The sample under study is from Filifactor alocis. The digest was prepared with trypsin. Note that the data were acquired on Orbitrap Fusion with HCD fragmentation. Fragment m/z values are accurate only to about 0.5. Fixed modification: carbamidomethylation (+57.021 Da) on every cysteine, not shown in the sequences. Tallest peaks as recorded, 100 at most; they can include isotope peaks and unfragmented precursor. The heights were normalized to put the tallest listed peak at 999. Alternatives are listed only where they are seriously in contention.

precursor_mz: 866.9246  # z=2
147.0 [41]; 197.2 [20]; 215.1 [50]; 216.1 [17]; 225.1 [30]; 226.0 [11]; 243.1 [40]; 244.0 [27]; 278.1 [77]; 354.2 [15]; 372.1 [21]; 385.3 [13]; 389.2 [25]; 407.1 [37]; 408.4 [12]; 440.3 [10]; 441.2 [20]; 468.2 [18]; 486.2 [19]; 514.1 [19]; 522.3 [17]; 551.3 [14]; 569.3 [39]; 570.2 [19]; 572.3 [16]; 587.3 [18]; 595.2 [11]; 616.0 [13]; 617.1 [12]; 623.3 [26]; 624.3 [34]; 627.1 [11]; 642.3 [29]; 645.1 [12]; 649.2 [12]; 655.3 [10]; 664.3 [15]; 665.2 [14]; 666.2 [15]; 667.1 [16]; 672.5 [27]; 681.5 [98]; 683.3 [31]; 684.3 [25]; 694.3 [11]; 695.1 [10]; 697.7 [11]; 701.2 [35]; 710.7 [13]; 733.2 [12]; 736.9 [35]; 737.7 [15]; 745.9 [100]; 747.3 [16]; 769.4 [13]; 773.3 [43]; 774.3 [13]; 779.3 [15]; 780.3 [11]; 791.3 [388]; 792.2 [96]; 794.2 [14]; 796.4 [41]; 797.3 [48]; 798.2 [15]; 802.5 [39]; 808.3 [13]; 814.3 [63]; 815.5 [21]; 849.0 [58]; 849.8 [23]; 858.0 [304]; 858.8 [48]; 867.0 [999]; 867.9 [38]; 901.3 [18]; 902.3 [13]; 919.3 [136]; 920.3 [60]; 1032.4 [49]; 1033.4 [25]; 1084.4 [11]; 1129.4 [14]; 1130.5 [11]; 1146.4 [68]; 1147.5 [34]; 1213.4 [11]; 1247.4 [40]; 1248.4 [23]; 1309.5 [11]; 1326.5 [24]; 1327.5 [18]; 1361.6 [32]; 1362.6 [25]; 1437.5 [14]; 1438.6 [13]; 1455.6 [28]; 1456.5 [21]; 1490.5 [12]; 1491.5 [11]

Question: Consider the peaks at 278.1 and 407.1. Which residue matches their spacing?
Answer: Measured gap 129.0 versus residue mass 129.0: a match to glutamate (E).

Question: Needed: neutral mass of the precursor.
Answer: The value is 1731.835 Da, the product of (m/z − 1.00728) and 2.

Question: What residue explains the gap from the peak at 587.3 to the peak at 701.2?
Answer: The residue matching the gap of 113.9 is asparagine (N), residue mass 114.0.

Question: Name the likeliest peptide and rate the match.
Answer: ELENTNIKPATDEMK 0.99

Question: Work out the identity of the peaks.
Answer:
- 147.0: y1
- 278.1: y2
- 407.1: y3
- 522.3: y4
- 623.3: y5
- 694.3: y6
- 791.3: y7
- 919.3: y8
- 1032.4: y9
- 1146.4: y10
- 1247.4: y11
- 624.3: y11^2+
- 1361.6: y12
- 681.5: y12^2+
- 745.9: y13^2+
- 802.5: y14^2+
- 243.1: b2
- 372.1: b3
- 486.2: b4
- 587.3: b5
- 701.2: b6
- 814.3: b7
- 1326.5: b12
- 1455.6: b13
- 773.3: y7-H2O
- 901.3: y8-H2O
- 1129.4: y10-NH3
- 736.9: y13-H2O^2+
- 225.1: b2-H2O
- 354.2: b3-H2O
- 468.2: b4-H2O
- 569.3: b5-H2O
- 683.3: b6-H2O
- 796.4: b7-H2O
- 797.3: b7-NH3
- 1309.5: b12-NH3
- 1437.5: b13-H2O
- 215.1: a2
- 858.0: parent-H2O^2+
- 774.3: y7-H2O isotope
- 792.2: y7 isotope
- 798.2: b7-NH3 isotope
- 920.3: y8 isotope
- 1033.4: y9 isotope
- 1130.5: y10-NH3 isotope
- 1147.5: y10 isotope
- 1248.4: y11 isotope
- 1327.5: b12 isotope
- 1362.6: y12 isotope
- 1456.5: b13 isotope